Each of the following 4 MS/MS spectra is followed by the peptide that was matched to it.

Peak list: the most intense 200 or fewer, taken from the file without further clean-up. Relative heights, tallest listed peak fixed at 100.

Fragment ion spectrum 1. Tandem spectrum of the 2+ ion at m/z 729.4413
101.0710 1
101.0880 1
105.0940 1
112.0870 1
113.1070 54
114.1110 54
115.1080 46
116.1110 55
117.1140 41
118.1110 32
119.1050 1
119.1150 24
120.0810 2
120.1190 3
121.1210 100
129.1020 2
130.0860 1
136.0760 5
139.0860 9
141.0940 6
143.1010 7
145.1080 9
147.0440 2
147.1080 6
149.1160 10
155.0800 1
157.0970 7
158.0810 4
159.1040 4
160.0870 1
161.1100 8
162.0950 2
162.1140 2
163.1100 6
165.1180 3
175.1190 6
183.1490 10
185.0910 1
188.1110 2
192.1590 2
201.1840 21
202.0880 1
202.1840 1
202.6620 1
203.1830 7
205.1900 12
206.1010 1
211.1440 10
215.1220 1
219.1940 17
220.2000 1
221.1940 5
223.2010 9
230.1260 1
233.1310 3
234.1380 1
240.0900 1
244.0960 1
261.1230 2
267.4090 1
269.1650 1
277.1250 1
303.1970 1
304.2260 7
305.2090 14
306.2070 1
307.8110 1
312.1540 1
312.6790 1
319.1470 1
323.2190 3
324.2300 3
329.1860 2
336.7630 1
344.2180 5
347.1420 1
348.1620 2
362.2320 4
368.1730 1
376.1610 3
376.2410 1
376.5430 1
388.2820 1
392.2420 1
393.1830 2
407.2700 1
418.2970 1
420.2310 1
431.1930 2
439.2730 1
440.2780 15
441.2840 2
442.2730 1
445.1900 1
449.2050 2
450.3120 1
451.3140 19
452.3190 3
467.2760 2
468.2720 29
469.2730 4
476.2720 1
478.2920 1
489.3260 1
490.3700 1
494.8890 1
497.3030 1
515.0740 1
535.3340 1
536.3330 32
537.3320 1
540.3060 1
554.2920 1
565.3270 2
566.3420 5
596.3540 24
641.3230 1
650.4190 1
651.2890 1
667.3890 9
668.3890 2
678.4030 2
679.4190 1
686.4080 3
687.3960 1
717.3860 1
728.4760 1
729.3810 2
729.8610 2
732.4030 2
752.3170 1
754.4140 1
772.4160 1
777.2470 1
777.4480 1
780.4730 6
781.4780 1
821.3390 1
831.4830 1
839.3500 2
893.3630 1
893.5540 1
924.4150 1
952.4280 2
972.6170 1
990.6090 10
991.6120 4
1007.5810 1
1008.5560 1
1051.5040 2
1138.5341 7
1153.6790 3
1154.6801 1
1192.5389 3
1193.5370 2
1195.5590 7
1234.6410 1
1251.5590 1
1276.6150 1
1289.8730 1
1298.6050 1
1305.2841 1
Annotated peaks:
| m/z | ion |
|---|---|
| 451.31 | y1 +K(itraq8) |
| 566.34 | y2 +D |
| 667.39 | y3 +T |
| 780.47 | y4 +I |
| 893.55 | y5 +I |
| 990.61 | y6 +P |
| 468.27 | b1 +(itraq8)-Y |
| 565.33 | b2 +P |
| 678.40 | b3 +I |
| 440.28 | a1 |
| 650.42 | a3 |
| 136.08 | immonium Y |
| 305.21 | intact tag |
| 113.11 | tag reporter |
| 114.11 | tag reporter |
| 115.11 | tag reporter |
| 116.11 | tag reporter |
| 117.11 | tag reporter |
| 118.11 | tag reporter |
| 119.11 | tag reporter |
| 119.12 | tag reporter |
| 120.12 | tag reporter |
| 121.12 | tag reporter |
| 441.28 | a1 isotope |
| 452.32 | y1 isotope |
| 469.27 | b1 isotope |
| 668.39 | y3 isotope |
| 781.48 | y4 isotope |
| 991.61 | y6 isotope |
Proposed peptides:
1. (itraq8)-YPIITDK(itraq8) (0.99)

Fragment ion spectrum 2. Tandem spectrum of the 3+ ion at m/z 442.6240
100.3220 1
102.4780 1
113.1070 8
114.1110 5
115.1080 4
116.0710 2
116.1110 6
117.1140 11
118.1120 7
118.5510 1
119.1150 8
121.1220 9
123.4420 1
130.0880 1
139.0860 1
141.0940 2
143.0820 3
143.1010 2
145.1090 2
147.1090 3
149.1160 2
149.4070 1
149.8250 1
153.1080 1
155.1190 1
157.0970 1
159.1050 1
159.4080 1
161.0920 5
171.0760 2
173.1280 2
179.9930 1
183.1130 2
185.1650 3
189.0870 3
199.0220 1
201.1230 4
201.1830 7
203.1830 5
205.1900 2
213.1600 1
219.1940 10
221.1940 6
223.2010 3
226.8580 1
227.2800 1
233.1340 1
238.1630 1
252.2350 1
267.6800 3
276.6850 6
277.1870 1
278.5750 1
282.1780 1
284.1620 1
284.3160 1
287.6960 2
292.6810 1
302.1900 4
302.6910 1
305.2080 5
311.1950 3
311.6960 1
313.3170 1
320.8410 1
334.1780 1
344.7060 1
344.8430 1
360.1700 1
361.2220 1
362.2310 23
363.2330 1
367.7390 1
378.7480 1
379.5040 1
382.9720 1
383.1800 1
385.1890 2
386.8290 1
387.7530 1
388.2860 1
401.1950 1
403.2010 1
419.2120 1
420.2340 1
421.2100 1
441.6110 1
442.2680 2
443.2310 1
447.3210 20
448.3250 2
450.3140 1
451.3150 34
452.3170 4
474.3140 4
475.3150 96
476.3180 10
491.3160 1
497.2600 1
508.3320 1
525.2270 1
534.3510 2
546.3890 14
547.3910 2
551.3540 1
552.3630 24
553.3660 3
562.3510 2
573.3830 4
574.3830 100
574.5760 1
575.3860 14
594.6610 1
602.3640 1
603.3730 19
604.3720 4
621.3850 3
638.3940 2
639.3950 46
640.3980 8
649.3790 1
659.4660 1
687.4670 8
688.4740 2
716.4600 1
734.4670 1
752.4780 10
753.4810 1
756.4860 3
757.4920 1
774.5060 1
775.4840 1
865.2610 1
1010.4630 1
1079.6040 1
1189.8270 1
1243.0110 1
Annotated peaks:
| m/z | ion |
|---|---|
| 451.32 | y1 +K(itraq8) |
| 552.36 | y2 +T |
| 276.69 | y2(2+) |
| 639.40 | y3 +S |
| 752.48 | y4 +I |
| 362.23 | b1 +(itraq8)-G |
| 475.32 | b2 +L |
| 574.38 | b3 +V |
| 687.47 | b4 +I |
| 774.51 | b5 +S |
| 534.35 | y2-H2O |
| 267.68 | y2-H2O(2+) |
| 621.39 | y3-H2O |
| 311.20 | y3-H2O(2+) |
| 734.47 | y4-H2O |
| 367.74 | y4-H2O(2+) |
| 756.49 | b5-H2O |
| 447.32 | a2 |
| 546.39 | a3 |
| 161.09 | internal-ST-CO |
| 171.08 | internal-ST-H2O |
| 173.13 | internal-IS-CO |
| 183.11 | internal-IS-H2O |
| 185.17 | internal-LV-CO |
| 189.09 | internal-ST |
| 201.12 | internal-IS |
| 213.16 | internal-LV |
| 113.11 | tag reporter |
| 114.11 | tag reporter |
| 115.11 | tag reporter |
| 116.11 | tag reporter |
| 117.11 | tag reporter |
| 118.11 | tag reporter |
| 119.12 | tag reporter |
| 121.12 | tag reporter |
| 277.19 | y2(2+) isotope |
| 311.70 | y3-H2O(2+) isotope |
| 363.23 | b1 isotope |
| 448.33 | a2 isotope |
| 452.32 | y1 isotope |
| 476.32 | b2 isotope |
| 547.39 | a3 isotope |
| 553.37 | y2 isotope |
| 575.39 | b3 isotope |
| 640.40 | y3 isotope |
| 688.47 | b4 isotope |
| 753.48 | y4 isotope |
| 757.49 | b5-H2O isotope |
Proposed peptides:
1. (itraq8)-GLVISTK(itraq8) (0.99)

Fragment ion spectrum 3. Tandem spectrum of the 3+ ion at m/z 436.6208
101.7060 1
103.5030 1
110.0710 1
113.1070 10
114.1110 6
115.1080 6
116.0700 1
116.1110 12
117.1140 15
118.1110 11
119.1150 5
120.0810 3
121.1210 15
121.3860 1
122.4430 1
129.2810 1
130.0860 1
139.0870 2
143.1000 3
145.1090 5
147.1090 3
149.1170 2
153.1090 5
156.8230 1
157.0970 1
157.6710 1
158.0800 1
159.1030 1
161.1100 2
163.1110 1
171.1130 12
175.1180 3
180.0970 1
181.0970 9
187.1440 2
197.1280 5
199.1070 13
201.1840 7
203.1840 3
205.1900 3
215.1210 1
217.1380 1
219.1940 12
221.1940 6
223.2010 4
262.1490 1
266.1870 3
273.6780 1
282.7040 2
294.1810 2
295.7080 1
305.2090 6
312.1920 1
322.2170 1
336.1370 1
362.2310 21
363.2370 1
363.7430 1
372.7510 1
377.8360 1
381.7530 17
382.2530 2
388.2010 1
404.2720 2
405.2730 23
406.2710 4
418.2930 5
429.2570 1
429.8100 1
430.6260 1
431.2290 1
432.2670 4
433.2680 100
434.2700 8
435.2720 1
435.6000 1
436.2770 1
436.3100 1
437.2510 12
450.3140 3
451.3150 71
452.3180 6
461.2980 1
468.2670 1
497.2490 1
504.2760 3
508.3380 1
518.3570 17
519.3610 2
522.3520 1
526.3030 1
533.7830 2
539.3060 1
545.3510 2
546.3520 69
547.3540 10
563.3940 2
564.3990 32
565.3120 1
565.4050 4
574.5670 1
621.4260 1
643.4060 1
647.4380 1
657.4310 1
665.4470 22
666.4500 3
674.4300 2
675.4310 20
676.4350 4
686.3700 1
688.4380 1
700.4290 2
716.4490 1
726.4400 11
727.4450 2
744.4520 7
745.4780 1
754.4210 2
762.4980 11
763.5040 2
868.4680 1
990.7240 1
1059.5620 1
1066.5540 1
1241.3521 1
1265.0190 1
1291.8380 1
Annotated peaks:
| m/z | ion |
|---|---|
| 451.32 | y1 +K(itraq8) |
| 564.40 | y2 +I |
| 282.70 | y2(2+) |
| 665.45 | y3 +T |
| 762.50 | y4 +P |
| 381.75 | y4(2+) |
| 362.23 | b1 +(itraq8)-G |
| 433.27 | b2 +A |
| 546.35 | b3 +L |
| 643.41 | b4 +P |
| 744.45 | b5 +T |
| 647.44 | y3-H2O |
| 745.48 | y4-NH3 |
| 372.75 | y4-H2O(2+) |
| 726.44 | b5-H2O |
| 405.27 | a2 |
| 518.36 | a3 |
| 171.11 | internal-PT-CO |
| 181.10 | internal-PT-H2O |
| 199.11 | internal-PT |
| 294.18 | internal-LPT-H2O |
| 312.19 | internal-LPT |
| 305.21 | intact tag |
| 113.11 | tag reporter |
| 114.11 | tag reporter |
| 115.11 | tag reporter |
| 116.11 | tag reporter |
| 117.11 | tag reporter |
| 118.11 | tag reporter |
| 119.12 | tag reporter |
| 121.12 | tag reporter |
| 363.24 | b1 isotope |
| 382.25 | y4(2+) isotope |
| 434.27 | b2 isotope |
| 435.27 | b2 2nd isotope |
| 452.32 | y1 isotope |
| 519.36 | a3 isotope |
| 547.35 | b3 isotope |
| 565.41 | y2 isotope |
| 666.45 | y3 isotope |
| 727.45 | b5-H2O isotope |
| 763.50 | y4 isotope |
Proposed peptides:
1. (itraq8)-GALPTIK(itraq8) (0.99)

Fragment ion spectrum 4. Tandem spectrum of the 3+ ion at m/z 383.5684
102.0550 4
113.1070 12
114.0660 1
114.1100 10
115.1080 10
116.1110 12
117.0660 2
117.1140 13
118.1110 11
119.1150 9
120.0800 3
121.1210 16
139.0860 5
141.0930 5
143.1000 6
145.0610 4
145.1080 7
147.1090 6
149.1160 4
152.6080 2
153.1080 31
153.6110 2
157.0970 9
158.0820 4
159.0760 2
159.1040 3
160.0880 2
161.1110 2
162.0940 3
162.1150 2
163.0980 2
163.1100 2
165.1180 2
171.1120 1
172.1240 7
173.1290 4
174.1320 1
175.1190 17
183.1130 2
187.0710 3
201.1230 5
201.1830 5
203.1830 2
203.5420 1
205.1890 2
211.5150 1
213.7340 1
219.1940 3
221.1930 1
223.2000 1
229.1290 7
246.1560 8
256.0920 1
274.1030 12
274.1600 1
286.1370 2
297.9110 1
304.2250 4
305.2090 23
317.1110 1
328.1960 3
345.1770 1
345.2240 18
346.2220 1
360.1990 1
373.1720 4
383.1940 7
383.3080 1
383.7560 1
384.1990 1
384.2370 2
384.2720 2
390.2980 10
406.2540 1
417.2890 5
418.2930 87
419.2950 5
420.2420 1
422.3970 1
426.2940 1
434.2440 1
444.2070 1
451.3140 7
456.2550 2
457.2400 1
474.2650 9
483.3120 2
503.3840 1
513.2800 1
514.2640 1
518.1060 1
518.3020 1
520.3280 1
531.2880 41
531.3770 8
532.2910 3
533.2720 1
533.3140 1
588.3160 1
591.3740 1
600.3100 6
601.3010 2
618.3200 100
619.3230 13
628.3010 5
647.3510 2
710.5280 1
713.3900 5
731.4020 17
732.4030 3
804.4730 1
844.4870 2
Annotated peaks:
| m/z | ion |
|---|---|
| 175.12 | y1 +R |
| 246.16 | y2 +A |
| 345.22 | y3 +V |
| 474.27 | y4 +E |
| 531.29 | y5 +G |
| 618.32 | y6 +S |
| 731.40 | y7 +I |
| 418.29 | b1 +(itraq8)-I |
| 531.38 | b2 +I |
| 804.47 | b5 +SGE |
| 229.13 | y2-NH3 |
| 328.20 | y3-NH3 |
| 456.26 | y4-H2O |
| 457.24 | y4-NH3 |
| 513.28 | y5-H2O |
| 514.26 | y5-NH3 |
| 600.31 | y6-H2O |
| 601.30 | y6-NH3 |
| 713.39 | y7-H2O |
| 390.30 | a1 |
| 503.38 | a2 |
| 117.07 | internal-SG-CO |
| 145.06 | internal-SG |
| 159.08 | internal-GE-CO |
| 171.11 | internal-VA |
| 173.13 | internal-IS-CO |
| 183.11 | internal-IS-H2O |
| 187.07 | internal-GE |
| 201.12 | internal-IS |
| 256.09 | internal-SGE-H2O |
| 274.10 | internal-SGE |
| 286.14 | internal-GEV |
| 373.17 | internal-SGEV |
| 102.06 | immonium E |
| 113.11 | tag reporter |
| 114.11 | tag reporter |
| 115.11 | tag reporter |
| 116.11 | tag reporter |
| 117.11 | tag reporter |
| 118.11 | tag reporter |
| 119.12 | tag reporter |
| 121.12 | tag reporter |
| 174.13 | internal-IS-CO isotope |
| 419.30 | b1 isotope |
| 532.29 | y5 isotope |
| 619.32 | y6 isotope |
| 732.40 | y7 isotope |
Proposed peptides:
1. (itraq8)-IISGEVAR (0.99)

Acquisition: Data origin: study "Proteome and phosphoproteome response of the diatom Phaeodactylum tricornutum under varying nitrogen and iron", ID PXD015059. The biological source of the sample is Phaeodactylum tricornutum. The digestion used trypsin. MS/MS acquired on LTQ Orbitrap Velos.